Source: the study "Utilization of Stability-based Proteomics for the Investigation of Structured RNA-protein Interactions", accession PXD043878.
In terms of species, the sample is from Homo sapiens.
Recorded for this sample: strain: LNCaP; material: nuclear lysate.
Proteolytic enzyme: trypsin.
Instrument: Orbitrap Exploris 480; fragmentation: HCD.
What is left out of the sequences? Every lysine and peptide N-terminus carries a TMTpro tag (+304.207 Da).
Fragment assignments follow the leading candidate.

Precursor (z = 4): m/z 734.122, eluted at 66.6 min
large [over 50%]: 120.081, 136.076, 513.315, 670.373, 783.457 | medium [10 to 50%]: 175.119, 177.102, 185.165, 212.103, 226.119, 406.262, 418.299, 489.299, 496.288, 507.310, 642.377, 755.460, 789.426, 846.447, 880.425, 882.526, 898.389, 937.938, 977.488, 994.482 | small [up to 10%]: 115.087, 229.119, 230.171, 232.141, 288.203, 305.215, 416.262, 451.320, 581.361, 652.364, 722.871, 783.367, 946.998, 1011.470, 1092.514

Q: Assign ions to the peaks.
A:
y1: 175.119
y2: 288.203
y3: 416.262
y4: 513.315
y6: 789.426
y7: 846.447
y8: 977.488
y9: 1092.514
b1: 406.262
b2: 507.310
b3: 670.373
b4: 783.457
b5: 882.526
y4-17: 496.288
b2-18: 489.299
b3-18: 652.364
a3: 642.377
a4: 755.460
int. PQ: 226.119
int. LD: 229.119
imm F: 120.081
imm Y: 136.076
tag ion: 305.215

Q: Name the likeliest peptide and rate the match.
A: TTYLVLDEADRM[Oxidation]LDMGFEPQIR 99%

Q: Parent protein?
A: Probable ATP-dependent RNA helicase DDX5 (DDX5, P17844), residues 242 to 263.